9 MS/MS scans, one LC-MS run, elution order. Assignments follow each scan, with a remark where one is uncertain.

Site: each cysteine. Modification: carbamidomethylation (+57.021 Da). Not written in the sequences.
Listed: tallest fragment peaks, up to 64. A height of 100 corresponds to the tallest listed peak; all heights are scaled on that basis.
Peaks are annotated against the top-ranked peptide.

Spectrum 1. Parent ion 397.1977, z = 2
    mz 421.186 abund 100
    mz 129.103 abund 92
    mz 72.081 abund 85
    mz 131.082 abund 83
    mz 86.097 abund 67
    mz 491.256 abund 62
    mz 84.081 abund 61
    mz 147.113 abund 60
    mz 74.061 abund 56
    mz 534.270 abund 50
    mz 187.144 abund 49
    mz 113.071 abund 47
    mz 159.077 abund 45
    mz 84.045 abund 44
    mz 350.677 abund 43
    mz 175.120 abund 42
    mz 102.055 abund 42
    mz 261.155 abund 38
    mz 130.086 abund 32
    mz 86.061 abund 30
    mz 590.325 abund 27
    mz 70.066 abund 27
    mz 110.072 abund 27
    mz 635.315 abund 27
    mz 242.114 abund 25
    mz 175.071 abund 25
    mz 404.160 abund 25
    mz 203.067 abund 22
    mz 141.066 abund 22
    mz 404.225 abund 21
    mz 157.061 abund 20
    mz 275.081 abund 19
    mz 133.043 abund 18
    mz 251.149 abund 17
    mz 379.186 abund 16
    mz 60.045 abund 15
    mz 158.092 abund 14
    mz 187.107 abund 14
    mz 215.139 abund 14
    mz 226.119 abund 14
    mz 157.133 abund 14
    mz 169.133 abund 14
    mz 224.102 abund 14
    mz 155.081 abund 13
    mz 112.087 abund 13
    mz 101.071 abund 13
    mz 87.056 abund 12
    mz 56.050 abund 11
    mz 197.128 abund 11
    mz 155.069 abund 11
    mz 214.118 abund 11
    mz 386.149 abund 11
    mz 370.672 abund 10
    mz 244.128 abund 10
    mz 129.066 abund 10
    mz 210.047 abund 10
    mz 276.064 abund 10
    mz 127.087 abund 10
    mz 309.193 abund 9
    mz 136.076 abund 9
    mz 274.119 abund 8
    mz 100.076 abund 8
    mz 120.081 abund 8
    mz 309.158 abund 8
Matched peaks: imm T = 74.061 | imm K-NH3 = 84.081 | imm L/I = 86.097 | imm N = 87.056 | y1-H2O = 129.103 | y1-NH3 = 130.086 | a2 = 131.082 | imm C(cam) = 133.043 | b2-H2O = 141.066 | y1 = 147.113 | b2 = 159.077 | b3-H2O = 242.114 | y2-NH3 = 244.128 | y2 = 261.155 | y5-H2O 2+ = 309.158 | y3-NH3 = 404.160 | y3 = 421.186 | y4 = 534.270 | y5 = 635.315
Sequence: GTTICNK
Assignment confidence: probable
Elemental formula: C31H56N10O12S
Mass error: +1.1 ppm
Intensity explained: 46%
Cleavages seen: 5 of 6
Residues whose order the peaks leave open: G1-T2

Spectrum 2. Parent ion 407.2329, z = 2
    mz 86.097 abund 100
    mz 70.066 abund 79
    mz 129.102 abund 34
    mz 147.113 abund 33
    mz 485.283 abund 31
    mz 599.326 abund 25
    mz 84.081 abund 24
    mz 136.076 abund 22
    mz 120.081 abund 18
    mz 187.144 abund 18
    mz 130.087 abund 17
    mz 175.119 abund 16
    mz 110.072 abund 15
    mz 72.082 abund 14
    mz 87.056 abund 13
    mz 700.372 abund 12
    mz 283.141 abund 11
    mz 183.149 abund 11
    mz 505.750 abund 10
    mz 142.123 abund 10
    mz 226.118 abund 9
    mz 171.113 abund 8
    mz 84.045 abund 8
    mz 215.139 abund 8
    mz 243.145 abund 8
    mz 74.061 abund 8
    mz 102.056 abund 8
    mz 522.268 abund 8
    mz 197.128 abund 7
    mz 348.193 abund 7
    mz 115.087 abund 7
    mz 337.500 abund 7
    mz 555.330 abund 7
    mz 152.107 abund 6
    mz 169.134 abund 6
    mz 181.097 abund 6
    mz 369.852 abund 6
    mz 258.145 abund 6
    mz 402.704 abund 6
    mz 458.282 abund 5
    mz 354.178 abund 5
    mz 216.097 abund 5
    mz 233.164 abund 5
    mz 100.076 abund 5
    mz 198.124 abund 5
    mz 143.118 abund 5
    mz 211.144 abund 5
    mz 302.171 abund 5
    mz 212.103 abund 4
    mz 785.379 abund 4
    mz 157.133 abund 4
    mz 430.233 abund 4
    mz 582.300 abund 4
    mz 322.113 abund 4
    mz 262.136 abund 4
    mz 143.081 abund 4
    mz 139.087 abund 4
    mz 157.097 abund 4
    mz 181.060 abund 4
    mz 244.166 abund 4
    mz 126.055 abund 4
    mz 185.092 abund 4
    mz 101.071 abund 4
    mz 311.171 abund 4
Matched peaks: imm P = 70.066 | imm V = 72.082 | imm T = 74.061 | imm L/I = 86.097 | imm N = 87.056 | y1 = 175.119 | a2 = 187.144 | b2-H2O = 197.128 | NP internal = 212.103 | b2 = 215.139 | TN internal = 216.097 | y4 2+ = 243.145 | b3-H2O = 311.171 | y4 = 485.283 | b5-H2O = 522.268 | y5-NH3 = 582.300 | y5 = 599.326 | y6 = 700.372
Sequence: LTNPNVR
Assignment confidence: favoured

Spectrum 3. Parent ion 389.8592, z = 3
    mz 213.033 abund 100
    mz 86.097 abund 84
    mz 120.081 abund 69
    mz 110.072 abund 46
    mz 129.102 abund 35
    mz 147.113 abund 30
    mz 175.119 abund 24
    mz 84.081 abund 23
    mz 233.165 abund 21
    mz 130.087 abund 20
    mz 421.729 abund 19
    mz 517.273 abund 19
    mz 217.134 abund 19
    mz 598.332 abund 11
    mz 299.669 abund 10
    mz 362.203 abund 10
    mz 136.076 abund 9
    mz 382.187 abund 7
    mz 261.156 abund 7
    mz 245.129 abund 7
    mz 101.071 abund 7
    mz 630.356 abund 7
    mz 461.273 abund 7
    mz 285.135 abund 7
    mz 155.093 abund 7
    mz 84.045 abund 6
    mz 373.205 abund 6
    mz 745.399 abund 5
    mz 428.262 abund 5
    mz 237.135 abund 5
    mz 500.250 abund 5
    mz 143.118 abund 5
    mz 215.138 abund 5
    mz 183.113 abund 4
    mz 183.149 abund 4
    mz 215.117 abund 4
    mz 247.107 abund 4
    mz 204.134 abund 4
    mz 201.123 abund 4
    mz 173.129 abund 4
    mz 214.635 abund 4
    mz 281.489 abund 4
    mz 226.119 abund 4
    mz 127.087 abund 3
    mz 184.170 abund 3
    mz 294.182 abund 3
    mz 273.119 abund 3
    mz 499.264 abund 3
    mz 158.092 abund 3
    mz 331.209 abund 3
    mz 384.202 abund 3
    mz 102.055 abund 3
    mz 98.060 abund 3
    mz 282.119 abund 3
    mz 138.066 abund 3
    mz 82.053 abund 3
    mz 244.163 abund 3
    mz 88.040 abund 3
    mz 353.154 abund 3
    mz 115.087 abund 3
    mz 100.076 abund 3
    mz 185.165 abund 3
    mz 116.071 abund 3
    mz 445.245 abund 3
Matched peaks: nothing assigned
Sequence: unknown

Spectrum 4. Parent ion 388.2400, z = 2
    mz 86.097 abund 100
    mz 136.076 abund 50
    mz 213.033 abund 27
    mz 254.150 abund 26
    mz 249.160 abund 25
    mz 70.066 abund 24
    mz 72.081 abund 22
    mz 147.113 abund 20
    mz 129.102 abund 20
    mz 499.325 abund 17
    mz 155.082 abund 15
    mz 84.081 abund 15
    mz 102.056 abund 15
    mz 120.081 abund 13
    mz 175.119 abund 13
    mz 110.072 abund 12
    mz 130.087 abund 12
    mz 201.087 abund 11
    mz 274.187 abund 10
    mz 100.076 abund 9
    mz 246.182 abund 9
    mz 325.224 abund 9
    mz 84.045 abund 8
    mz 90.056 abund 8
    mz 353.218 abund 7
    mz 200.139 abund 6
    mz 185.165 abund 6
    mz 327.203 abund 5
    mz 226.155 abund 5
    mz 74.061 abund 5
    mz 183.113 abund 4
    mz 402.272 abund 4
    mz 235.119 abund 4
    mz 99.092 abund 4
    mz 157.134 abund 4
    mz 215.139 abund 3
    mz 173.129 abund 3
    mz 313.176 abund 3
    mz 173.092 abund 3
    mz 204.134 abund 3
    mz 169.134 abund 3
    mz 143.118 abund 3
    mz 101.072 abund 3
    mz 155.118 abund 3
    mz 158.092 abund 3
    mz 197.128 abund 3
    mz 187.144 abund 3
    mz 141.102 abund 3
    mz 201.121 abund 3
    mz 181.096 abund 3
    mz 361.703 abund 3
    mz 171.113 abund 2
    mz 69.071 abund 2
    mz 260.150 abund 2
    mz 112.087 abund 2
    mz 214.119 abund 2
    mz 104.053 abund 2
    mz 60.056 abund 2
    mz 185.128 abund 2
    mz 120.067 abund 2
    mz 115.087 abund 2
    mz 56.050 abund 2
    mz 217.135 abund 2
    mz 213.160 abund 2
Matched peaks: imm P = 70.066 | imm V = 72.081 | imm K-NH3 = 84.081 | imm L/I = 86.097 | y1-H2O = 129.102 | y1-NH3 = 130.087 | imm Y = 136.076 | y1 = 147.113 | PG internal = 155.082 | y2 = 246.182 | a2 = 249.160 | PGV internal = 254.150 | PGVV internal = 353.218 | y4 = 402.272 | y5 = 499.325
Sequence: IYPGVVK
Assignment confidence: uncertain

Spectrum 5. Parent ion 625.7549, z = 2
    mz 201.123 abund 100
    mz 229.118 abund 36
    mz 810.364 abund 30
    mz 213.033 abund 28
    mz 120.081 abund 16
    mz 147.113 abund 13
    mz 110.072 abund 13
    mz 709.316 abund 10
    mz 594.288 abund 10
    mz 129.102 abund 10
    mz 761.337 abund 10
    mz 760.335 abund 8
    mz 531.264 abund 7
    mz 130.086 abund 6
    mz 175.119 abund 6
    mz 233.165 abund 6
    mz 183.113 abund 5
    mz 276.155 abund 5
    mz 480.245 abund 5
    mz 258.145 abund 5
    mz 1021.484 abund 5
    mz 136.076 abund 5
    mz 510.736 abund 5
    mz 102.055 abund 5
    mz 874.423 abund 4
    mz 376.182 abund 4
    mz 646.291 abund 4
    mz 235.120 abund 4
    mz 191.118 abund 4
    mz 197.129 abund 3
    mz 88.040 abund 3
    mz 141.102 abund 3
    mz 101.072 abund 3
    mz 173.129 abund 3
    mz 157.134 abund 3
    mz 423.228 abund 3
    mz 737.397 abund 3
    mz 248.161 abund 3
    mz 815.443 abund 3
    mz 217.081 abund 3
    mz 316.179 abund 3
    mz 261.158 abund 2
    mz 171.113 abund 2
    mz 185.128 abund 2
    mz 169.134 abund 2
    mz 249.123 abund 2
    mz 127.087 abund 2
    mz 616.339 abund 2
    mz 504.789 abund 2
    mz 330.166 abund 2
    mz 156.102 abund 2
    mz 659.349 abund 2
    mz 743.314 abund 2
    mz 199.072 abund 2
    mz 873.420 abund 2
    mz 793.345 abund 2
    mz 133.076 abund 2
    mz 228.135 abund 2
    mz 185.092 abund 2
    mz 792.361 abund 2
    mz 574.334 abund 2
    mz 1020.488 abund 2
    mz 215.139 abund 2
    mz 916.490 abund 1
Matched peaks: nothing assigned
Sequence: unknown
Several fragments fit a peptide of similar m/z: VEFINDQNNR/2 at m/z 624.80, with y1 = 175.119 | b2 = 229.118 | y4 = 531.264 | y5 = 646.291 | y6 = 760.335 | y7 = 873.420 | y8 = 1020.488

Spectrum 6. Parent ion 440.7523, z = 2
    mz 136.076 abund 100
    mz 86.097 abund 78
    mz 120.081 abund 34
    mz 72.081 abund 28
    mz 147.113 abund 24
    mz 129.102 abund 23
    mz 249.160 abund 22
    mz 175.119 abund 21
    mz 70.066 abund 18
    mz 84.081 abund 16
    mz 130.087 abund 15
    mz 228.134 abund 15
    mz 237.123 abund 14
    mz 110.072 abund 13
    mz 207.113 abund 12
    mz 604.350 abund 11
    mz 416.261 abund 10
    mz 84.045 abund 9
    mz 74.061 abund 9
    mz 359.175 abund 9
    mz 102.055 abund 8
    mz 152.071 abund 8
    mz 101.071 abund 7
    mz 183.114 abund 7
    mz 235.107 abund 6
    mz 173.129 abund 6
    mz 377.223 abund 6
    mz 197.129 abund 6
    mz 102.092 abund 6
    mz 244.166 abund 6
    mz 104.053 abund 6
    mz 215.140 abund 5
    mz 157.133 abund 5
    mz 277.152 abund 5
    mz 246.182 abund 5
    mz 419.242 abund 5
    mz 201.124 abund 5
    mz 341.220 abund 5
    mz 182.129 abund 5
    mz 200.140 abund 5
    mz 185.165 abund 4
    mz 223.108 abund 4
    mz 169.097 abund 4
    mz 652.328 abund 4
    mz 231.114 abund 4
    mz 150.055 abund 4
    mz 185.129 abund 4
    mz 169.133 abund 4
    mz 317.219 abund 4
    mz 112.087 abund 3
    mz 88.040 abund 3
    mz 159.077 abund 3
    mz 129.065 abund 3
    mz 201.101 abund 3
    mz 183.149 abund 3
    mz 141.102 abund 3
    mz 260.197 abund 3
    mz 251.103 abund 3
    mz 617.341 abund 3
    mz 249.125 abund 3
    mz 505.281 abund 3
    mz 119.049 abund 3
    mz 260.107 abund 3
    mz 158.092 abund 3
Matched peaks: imm V = 72.081 | imm Q-NH3 = 84.045 | imm K-NH3 = 84.081 | imm L/I = 86.097 | imm Q = 101.071 | imm M = 104.053 | y1-H2O = 129.102 | y1-NH3 = 130.087 | imm Y = 136.076 | y1 = 147.113 | VQ-CO internal = 200.140 | VQ internal = 228.134 | y2 = 246.182 | a2 = 249.160 | QM internal = 260.107 | b2 = 277.152 | LVQ internal = 341.220 | VQM internal = 359.175 | y3 = 377.223 | y4 = 505.281 | y5 = 604.350
Sequence: YLVQMVK
Assignment confidence: favoured

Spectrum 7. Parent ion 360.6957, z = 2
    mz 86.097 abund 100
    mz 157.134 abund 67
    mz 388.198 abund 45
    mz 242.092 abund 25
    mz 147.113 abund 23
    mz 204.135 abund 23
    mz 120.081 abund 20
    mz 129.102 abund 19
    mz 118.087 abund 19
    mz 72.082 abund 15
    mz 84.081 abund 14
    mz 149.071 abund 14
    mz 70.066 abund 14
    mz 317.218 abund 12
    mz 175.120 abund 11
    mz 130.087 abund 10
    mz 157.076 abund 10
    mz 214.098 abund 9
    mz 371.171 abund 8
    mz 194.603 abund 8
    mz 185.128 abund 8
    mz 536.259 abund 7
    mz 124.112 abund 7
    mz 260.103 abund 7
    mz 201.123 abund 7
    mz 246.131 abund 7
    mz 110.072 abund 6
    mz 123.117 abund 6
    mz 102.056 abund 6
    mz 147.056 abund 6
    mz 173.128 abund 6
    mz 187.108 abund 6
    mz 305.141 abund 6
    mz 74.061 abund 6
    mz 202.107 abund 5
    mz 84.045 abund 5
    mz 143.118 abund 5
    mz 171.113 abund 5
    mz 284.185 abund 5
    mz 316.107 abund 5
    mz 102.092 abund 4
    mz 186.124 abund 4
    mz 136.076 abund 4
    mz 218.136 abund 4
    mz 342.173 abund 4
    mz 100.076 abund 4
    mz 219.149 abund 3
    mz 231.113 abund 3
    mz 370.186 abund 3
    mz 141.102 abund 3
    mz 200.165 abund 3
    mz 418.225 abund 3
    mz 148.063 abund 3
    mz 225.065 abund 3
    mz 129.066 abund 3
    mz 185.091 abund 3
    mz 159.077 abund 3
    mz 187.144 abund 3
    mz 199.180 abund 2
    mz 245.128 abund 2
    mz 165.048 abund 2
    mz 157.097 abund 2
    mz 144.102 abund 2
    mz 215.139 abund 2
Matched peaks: nothing assigned
Sequence: none found

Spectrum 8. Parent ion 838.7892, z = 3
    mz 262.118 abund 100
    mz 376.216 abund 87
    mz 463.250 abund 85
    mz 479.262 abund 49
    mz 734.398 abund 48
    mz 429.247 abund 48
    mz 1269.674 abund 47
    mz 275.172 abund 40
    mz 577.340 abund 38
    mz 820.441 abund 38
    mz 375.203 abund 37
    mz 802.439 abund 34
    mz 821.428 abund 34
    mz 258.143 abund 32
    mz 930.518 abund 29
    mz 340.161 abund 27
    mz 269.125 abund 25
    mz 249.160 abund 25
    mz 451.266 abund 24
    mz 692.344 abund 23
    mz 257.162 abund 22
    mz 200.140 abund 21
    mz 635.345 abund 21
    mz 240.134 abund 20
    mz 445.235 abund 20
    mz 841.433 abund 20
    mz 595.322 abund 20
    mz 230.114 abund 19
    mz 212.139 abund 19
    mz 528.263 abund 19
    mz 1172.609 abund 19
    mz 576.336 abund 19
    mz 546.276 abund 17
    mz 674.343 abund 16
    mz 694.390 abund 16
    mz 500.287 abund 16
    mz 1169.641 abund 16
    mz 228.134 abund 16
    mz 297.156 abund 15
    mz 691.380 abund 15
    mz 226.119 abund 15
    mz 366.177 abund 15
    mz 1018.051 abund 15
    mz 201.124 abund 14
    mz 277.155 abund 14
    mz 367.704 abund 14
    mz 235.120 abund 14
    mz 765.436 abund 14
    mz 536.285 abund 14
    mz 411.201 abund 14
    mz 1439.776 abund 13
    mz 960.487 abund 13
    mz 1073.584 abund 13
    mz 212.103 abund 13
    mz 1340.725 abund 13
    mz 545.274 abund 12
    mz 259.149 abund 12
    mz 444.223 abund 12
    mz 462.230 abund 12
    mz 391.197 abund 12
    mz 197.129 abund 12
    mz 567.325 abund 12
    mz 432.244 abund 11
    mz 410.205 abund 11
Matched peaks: nothing assigned
Sequence: unknown

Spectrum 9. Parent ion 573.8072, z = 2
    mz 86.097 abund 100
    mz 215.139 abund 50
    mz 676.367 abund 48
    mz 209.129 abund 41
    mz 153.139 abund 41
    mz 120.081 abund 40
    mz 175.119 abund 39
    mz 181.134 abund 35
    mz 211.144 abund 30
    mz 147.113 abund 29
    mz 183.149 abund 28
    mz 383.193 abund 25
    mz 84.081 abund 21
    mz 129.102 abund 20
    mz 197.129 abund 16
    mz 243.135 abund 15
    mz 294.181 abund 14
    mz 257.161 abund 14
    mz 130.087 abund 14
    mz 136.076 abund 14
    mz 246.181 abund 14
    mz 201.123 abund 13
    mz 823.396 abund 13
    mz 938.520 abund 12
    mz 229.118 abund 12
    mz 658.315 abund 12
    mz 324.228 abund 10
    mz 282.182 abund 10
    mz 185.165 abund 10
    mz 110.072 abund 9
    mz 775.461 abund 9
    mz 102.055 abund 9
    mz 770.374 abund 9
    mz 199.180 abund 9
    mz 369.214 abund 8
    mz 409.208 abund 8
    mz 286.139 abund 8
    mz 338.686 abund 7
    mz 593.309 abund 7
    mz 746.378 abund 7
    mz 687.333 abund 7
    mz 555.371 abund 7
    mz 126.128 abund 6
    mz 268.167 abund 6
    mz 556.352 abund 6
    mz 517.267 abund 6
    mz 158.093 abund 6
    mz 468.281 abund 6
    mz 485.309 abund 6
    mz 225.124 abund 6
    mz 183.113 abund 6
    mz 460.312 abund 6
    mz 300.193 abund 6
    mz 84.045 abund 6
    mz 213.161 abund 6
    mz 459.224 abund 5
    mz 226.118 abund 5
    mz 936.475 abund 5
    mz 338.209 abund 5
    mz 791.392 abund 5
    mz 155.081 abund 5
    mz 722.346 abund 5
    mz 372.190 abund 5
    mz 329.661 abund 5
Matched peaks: imm E-H2O = 84.045 | imm K-NH3 = 84.081 | imm L/I = 86.097 | a1 = 102.055 | imm F = 120.081 | y1-H2O = 129.102 | y1-NH3 = 130.087 | y1 = 147.113 | a2 = 215.139 | b2-H2O = 225.124 | b2 = 243.135 | PGL internal = 268.167 | GLD internal = 286.139 | y2 = 294.181 | b3-H2O = 338.209 | y6 2+ = 338.686 | LDPG internal = 383.193 | y3 = 409.208 | y6 = 676.367 | y7 = 791.392
Sequence: ELLDPGLDFK
Assignment confidence: probable
Elemental formula: C53H83N11O17
Mass error: +2.6 ppm
Intensity explained: 45%
Cleavages seen: 6 of 9
Protein: Phosphotransferase (hxk-2, Q9XU15)
Location: 458-467
Residues whose order the peaks leave open: E1-L2, P5-L7

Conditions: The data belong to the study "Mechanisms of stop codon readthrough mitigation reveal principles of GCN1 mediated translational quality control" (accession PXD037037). Organisms in this study: Caenorhabditis elegans and Homo sapiens. Protein digestion was performed with trypsin. Data were collected with HCD fragmentation on Q Exactive HF.